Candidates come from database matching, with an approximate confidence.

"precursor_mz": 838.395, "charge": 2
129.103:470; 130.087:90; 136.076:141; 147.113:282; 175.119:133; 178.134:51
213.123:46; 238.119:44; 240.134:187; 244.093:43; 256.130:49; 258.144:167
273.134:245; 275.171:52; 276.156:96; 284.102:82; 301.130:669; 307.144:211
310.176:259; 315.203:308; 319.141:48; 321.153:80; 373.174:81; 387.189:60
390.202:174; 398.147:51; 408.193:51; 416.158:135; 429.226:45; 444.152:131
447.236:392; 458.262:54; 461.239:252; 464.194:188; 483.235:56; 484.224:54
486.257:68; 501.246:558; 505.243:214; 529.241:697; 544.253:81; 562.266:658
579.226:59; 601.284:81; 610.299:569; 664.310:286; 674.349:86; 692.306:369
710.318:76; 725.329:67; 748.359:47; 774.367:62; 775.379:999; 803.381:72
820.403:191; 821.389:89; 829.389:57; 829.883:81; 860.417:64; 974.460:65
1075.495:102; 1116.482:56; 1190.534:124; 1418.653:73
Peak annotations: 147.113 -> y1 +K; 276.156 -> y2 +E; 390.202 -> y3 +N; 461.239 -> y4 +A; 674.349 -> y6 +NV; 803.381 -> y7 +E; 860.417 -> y8 +G; 974.460 -> y9 +N; 1075.495 -> y10 +T; 1190.534 -> y11 +D; 1418.653 -> y13 +EV; 258.144 -> b2 +KE; 387.189 -> b3 +E; 486.257 -> b4 +V; 601.284 -> b5 +D; 1116.482 -> b10; 129.103 -> y1-18; 130.087 -> y1-17; 373.174 -> y3-17; 529.241 -> y10-18^2; 240.134 -> b2-18; 692.306 -> b13-17^2; 458.262 -> a4; 829.389 -> prec-18^2; 829.883 -> prec-17^2
Candidates:
1. KEEVDTNGENVANEK (prob. 99%)
Modified residues: none | Calculated mass: 1674.7697 Da | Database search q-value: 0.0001 | Protein: A-to-I RNA editing regulator adr-1 (adr-1, Q9U3D6) | Position in protein: 348-362 | Protein's organism: Caenorhabditis elegans | Order not fixed by the main ion series: K1-E2

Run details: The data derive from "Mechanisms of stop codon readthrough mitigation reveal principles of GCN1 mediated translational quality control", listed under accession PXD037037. The study's record names Caenorhabditis elegans and Homo sapiens. Peptides were produced with trypsin as the protease. Setup: Q Exactive HF, HCD.